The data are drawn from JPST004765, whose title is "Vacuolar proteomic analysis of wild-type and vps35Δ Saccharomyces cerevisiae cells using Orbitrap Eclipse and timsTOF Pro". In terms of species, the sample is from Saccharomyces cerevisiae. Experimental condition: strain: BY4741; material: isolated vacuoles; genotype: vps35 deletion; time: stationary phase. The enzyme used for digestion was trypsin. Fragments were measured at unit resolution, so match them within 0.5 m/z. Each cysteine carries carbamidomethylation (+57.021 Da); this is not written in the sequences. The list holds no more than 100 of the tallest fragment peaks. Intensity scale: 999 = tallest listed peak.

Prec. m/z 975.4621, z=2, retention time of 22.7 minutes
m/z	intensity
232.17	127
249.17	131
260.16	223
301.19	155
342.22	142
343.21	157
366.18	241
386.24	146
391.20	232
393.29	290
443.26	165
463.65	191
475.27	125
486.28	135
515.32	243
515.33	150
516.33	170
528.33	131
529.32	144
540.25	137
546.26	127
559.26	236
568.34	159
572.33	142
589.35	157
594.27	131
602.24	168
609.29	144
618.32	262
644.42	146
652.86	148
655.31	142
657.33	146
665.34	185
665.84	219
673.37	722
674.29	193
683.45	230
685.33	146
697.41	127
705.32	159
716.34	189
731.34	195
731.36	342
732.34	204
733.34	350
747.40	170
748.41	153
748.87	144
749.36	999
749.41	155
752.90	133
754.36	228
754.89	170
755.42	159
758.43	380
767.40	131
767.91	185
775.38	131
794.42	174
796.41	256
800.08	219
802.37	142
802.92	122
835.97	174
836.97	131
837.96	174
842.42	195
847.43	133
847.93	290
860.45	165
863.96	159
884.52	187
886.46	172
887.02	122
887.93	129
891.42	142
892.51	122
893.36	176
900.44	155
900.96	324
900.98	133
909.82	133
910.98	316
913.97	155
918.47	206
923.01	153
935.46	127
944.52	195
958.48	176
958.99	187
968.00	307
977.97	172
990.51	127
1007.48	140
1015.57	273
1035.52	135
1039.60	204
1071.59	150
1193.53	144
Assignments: 232.17 = y2 +VN; 515.32 = y5 +PVS; 758.43 = y7 +DK; 944.52 = y8 +W; 1015.57 = y9 +A; 910.98 = y15++; 618.32 = b5; 749.36 = b6 +M; 935.46 = b7 +W; 301.19 = y3-H2O; 486.28 = b4-H2O; 731.36 = b6-H2O; 918.47 = b7-NH3; 249.17 = a2
Top hit: EFINNMWAWDKPVSVN
Conf.: 99%
Chemical formula: C90H128N22O25S; Theoretical neutral mass: 1948.9142 Da; Bonds covered: 8 of 15; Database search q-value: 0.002; Protein's organism: Saccharomyces cerevisiae; Precursor neutral mass: 1948.910 Da; Cleavage: one end was not made by the enzyme; Residues whose order the peaks leave open: F2-N5, D10-K11, P12-S14, V15-N16